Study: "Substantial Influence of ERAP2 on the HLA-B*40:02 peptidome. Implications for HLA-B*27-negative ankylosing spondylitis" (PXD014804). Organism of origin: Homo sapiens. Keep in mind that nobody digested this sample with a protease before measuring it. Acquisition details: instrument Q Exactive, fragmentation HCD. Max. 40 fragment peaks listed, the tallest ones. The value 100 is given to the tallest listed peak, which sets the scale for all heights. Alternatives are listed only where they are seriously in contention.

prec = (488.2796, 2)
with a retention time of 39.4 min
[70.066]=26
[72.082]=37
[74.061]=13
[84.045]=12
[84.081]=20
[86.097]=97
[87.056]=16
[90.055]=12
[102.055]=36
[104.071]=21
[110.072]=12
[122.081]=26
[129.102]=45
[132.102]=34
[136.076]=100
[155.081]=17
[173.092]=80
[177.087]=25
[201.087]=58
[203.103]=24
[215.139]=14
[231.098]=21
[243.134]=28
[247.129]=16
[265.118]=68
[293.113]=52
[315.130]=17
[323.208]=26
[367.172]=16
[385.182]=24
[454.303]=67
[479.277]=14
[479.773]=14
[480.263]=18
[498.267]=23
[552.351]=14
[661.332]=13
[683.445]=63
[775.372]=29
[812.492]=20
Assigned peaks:
y1 +L 132.102
y4 +PPK 454.303
y6 +TK 683.445
y7 +E 812.492
b2 +YE 293.113
a2 265.118
parent-H2O^2 479.277
internal ET-CO 203.103
internal ET 231.098
internal KPP 323.208
Imm-P 70.066
Imm-T 74.061
Imm-E-H2O 84.045
Imm-K-NH3 84.081
Imm-L/I 86.097
Imm-E 102.055
Imm-Y 136.076
Candidates, best first:
1. YETKPPKL 0.98
Elemental formula: C46H74N10O13
Calculated mass: 974.5437 Da
Error: +1.0 ppm
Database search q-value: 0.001
From protein: Cysteine-rich protein 2-binding protein (KAT14, Q9H8E8)
Position in protein: 606-613
Order not shown by the fragments: T3-K4, P5-K7